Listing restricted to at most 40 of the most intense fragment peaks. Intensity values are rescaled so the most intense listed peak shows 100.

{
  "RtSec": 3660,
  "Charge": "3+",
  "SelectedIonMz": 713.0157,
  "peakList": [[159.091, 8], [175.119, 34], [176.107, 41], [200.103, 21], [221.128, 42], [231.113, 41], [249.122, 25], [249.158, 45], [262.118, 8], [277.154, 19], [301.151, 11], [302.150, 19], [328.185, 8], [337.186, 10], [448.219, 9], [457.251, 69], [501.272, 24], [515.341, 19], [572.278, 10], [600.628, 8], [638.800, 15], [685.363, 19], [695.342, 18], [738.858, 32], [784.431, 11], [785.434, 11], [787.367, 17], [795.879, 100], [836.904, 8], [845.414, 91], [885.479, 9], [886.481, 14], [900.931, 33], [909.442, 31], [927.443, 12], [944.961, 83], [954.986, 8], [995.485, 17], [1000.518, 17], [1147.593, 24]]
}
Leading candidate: FTAQVNSLC(cam)DELEDRIAR - 0.99
Modifications: carbamidomethylation on C9 | Theoretical neutral mass: 2136.0270 Da | Cleavages seen: 11 of 17 | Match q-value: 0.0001 | Measured neutral mass: 2136.025 Da | Order taken from the database: C9-D10, E11-D14, R15-A17
Matched peaks: 795.88 is y13++, 845.41 is y14++, 944.96 is y16++, 221.13 is a2, 231.11 is b2-H2O, 175.12 is y1, 900.93 is y15-NH3++, 738.86 is y12++, 909.44 is y15++, 249.12 is b2, 501.27 is y8++, 200.10 is internal AQ, 302.15 is b3-H2O, 515.34 is y4, 695.34 is y11++, 787.37 is y13-NH3++, 995.49 is y17++, 638.80 is y10++, 301.15 is internal TAQ, 448.22 is b4, 836.90 is y14-NH3++
Probably co-isolated: YIFNTVLDPQGR [z=2] - 277.15 is b2, 457.25 is y4, 572.28 is y5, 685.36 is y6, 784.43 is y7, 885.48 is y8

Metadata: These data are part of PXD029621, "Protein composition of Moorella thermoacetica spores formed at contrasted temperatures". Sample organism: Moorella thermoacetica ATCC 39073. Sample conditions: strain: ATCC 39073; material: spores; treatment: sporulation at 55 °C; medium: meat liver agar; extract: total spore protein extract. Digestion was done with trypsin. The peptide ions were fragmented by HCD; the mass spectrometer was Exactive Plus.